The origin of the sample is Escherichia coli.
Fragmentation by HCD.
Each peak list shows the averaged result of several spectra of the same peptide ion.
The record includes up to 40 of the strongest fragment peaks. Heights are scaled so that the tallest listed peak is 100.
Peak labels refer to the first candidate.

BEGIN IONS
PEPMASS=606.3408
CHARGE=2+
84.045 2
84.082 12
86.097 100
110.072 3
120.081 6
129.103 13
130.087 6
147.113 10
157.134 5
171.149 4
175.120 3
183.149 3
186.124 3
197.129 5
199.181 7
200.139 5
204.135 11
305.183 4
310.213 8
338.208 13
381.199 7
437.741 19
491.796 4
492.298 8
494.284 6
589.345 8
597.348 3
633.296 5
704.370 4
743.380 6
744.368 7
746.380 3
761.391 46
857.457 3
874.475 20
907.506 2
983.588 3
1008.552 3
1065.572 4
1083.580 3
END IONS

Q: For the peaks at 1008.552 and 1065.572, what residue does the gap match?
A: Measured gap 57.020 versus residue mass 57.021: a match to glycine (G).

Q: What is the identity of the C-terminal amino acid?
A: Lysine, symbol K.

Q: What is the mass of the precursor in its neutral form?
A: Computed: 1210.667 Da. Method: (m/z − 1.00728) × 2.

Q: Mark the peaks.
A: 86.097 = immonium L/I, 761.391 = y7, 874.475 = y8, 437.741 = y8^2, 338.208 = b3, 129.103 = y1-H2O, 84.082 = immonium K-NH3, 204.135 = y2, 147.113 = y1, 589.345 = y5, 310.213 = a3, 744.368 = y7-NH3, 381.199 = y7^2, 494.284 = y9^2, 130.087 = y1-NH3, 743.380 = y7-H2O, 197.129 = a2, 704.370 = y6, 1065.572 = b10, 305.183 = y3, 1008.552 = b9, 186.124 = y2-H2O, 857.457 = y8-NH3, 84.045 = a1, 907.506 = b8

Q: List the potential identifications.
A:
1. E[Glu->pyro-Glu]LIIGDRQTGK	firm, 99%

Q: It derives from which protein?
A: ATP synthase subunit alpha (atpA, P0ABB0), residues 165 to 175.

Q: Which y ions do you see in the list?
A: y1, y2, y3, y5, y6, y7, y8 and y9.